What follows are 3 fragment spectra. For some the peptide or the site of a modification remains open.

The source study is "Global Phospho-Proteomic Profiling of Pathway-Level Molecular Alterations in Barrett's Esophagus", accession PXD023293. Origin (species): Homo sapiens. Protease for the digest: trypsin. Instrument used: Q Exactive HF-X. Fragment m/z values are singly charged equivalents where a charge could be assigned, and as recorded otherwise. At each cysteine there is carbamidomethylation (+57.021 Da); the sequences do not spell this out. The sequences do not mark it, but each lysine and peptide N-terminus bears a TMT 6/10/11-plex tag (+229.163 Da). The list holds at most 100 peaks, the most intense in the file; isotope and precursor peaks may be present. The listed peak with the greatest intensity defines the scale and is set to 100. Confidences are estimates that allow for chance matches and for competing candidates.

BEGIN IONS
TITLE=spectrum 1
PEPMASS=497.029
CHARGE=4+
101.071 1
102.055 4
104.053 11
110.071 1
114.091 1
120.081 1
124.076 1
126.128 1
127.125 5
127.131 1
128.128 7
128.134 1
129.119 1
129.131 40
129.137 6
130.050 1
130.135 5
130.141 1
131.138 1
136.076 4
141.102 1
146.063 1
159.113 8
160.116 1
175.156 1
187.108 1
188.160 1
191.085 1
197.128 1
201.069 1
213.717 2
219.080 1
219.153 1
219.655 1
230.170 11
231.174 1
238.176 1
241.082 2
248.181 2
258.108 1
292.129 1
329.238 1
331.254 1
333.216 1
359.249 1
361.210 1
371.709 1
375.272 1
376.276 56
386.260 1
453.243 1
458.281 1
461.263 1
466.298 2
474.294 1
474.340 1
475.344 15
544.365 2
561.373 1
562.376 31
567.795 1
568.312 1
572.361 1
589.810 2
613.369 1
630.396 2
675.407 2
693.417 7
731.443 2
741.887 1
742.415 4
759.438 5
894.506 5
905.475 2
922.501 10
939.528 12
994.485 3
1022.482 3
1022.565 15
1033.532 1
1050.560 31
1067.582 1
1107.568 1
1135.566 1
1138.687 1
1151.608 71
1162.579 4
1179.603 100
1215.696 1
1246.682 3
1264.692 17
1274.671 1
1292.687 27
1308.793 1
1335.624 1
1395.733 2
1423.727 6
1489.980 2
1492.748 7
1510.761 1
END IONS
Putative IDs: {"MLREYQELMSVK": "99%"}
Backbone bonds with an ion: 11 of 11
Protein's organism: Homo sapiens
Identified fragments: y1 at 376.276, y2 at 475.344, y2^2 at 238.176, y3 at 562.376, y4 at 693.417, b1 at 361.210, b2 at 474.294, b3 at 630.396, b4 at 759.438, b5 at 922.501, b6 at 1050.560, b7 at 1179.603, b8 at 1292.687, b9 at 1423.727, b10 at 1510.761, y1-NH3 at 359.249, y3-H2O at 544.365, y4-H2O at 675.407, b3-NH3 at 613.369, b4-NH3 at 742.415, b4-NH3^2 at 371.709, b5-NH3 at 905.475, b5-NH3^2 at 453.243, b6-NH3 at 1033.532, b7-NH3 at 1162.579, b8-H2O at 1274.671, b10-H2O at 1492.748, a1 at 333.216, a4 at 731.443, a5 at 894.506, a6 at 1022.565, a7 at 1151.608, a8 at 1264.692, a9 at 1395.733, SV-CO internal at 159.113, SV internal at 187.108, MS-CO internal at 191.085, MS-H2O internal at 201.069, MS internal at 219.080, QE internal at 258.108, YQ internal at 292.129, imm(Q) at 101.071, imm(E) at 102.055, imm(M) at 104.053, imm(Y) at 136.076, tag ion at 230.170, reporter at 126.128, reporter at 127.125, reporter at 127.131, reporter at 128.128, reporter at 128.134, reporter at 129.131, reporter at 129.137, reporter at 130.135, reporter at 130.141, reporter at 131.138, SV-CO internal 13C at 160.116, tag ion 13C at 231.174

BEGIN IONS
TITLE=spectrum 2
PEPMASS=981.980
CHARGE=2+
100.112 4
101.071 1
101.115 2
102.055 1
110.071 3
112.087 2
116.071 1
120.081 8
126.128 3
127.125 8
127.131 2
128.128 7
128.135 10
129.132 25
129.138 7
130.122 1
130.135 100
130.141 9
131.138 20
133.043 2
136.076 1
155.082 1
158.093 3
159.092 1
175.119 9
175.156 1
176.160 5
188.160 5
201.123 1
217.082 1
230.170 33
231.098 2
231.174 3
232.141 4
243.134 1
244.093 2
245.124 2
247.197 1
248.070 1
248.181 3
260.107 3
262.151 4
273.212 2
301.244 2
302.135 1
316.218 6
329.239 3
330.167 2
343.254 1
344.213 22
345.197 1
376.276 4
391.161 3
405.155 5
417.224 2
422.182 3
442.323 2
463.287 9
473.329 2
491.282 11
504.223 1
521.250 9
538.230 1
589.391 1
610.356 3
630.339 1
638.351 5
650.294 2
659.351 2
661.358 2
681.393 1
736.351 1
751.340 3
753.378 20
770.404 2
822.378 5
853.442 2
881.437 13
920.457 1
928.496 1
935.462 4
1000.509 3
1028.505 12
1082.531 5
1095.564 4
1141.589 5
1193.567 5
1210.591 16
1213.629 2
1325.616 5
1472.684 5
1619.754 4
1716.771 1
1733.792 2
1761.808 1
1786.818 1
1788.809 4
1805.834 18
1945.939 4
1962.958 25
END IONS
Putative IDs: unknown

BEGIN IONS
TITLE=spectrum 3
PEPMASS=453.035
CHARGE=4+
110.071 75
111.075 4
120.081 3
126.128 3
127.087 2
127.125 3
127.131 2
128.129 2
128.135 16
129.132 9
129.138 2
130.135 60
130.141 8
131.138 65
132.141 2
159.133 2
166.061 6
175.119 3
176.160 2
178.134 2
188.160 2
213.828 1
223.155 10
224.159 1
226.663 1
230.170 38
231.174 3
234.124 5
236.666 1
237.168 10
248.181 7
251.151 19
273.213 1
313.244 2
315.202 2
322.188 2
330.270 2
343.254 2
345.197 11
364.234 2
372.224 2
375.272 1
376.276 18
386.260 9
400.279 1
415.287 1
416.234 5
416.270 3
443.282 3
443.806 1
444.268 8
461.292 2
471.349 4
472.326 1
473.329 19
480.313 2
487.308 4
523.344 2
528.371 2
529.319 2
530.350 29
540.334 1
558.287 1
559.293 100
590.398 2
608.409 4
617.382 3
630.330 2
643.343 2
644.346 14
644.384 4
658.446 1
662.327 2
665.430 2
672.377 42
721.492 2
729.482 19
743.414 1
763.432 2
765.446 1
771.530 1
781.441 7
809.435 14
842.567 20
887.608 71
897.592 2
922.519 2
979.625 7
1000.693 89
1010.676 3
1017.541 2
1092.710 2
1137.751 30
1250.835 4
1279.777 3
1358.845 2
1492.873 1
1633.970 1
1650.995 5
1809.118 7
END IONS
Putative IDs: {"EAEITKKFR": "40%", "none of these": "60%"}
Identified fragments: y1 at 175.119, y2 at 322.188, y5 at 1137.751, y6 at 1250.835, b3 at 559.293, b4 at 672.377, a4 at 644.384, precursor at 1809.118, imm(F) at 120.081, tag ion at 230.170, reporter at 126.128, reporter at 127.125, reporter at 127.131, reporter at 128.129, reporter at 128.135, reporter at 129.132, reporter at 129.138, reporter at 130.135, reporter at 130.141, reporter at 131.138, reporter 13C at 132.141, tag ion 13C at 231.174